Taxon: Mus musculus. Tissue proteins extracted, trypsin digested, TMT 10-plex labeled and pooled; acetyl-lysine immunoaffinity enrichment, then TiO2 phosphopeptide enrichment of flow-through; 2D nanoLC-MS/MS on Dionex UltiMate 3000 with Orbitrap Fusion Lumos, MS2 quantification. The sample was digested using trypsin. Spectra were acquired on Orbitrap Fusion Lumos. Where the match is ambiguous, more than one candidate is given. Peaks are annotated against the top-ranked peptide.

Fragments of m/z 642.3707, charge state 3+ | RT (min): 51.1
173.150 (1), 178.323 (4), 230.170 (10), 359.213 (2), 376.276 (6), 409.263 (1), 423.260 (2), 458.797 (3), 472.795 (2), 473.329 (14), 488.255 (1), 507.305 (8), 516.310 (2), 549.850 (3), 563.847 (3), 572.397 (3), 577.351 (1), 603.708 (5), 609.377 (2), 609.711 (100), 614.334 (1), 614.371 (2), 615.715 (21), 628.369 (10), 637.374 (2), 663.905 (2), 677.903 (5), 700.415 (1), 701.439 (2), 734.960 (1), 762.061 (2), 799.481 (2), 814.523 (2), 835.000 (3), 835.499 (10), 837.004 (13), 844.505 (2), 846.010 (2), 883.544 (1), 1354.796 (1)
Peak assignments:
cleaved tag	230.170
b1	359.213
y1	376.276
b3²⁺	423.260
b4²⁺	472.795
y2	473.329
b2	488.255
b5-H3PO4²⁺	507.305
b6-H3PO4²⁺	563.847
y3	572.397
p-H3PO4³⁺	609.711
b7-H3PO4²⁺	628.369
b8-H3PO4²⁺	677.903
y4	701.439
y9-H3PO4²⁺	734.960
y5	814.523
y6-H3PO4	883.544
b8-H3PO4	1354.796
Peptide matches:
1. [TMT6plex]-EEK[TMT6plex]VS[Phospho]IEVPK[TMT6plex] (confidence 0.99)
Formula: C75[13C]12H149N15[15N]3O27P; Explained intensity: 67%; Precursor neutral mass: 1924.090 Da